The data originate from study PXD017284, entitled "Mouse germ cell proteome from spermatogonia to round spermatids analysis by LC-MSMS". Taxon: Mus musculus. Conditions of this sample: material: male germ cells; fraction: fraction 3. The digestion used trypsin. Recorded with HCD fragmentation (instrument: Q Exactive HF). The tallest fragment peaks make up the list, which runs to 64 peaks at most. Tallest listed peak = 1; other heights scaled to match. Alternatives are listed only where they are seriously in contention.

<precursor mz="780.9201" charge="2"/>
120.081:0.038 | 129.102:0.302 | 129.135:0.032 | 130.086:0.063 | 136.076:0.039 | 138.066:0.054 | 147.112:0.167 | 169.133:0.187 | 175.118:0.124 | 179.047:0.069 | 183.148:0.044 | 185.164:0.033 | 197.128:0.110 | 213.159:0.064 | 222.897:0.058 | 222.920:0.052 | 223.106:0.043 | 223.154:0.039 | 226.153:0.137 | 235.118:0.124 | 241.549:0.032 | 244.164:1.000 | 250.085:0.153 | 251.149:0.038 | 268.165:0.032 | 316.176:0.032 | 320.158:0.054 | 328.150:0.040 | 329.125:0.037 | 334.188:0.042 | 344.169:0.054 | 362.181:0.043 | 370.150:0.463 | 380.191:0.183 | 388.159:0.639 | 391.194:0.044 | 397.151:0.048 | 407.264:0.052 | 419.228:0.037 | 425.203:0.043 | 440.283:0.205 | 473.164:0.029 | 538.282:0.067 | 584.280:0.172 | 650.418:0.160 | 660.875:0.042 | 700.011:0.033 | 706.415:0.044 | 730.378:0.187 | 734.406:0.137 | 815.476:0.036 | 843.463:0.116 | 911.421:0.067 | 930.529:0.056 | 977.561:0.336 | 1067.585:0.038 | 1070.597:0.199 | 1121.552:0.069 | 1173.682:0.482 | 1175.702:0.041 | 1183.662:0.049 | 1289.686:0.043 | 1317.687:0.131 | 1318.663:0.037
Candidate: SYHPVPTEPLPVPK
Reliability: 90%
Precursor mass error: -5.8 ppm
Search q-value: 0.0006
From protein: Anaphase-promoting complex subunit 1 (Anapc1, P53995)
Position in protein: 1091-1104
Species: Mus musculus
Specificity: one end was not made by the enzyme
Residues whose order the peaks leave open: S1-H3, P4-V5, P6-E8, P9-L10, P11-V12
Peaks accounted for:
244.164: y(2)
388.159: b(3)
1173.682: y(11)
370.150: b(3)-H2O
977.561: y(9)
129.102: y(1)-H2O
440.283: y(4)
169.133: PV-CO internal
584.280: b(5)
147.112: y(1)
650.418: y(6)
226.153: y(2)-H2O
1317.687: b(12)
235.118: HP internal
197.128: PV internal
1121.552: b(10)
538.282: PTEPL internal
911.421: b(8)
130.086: y(1)-NH3
407.264: PLPV internal
223.106: a(2)
425.203: PTEP internal
1289.686: a(12)
334.188: HPV internal
328.150: PTE internal
136.076: Y immonium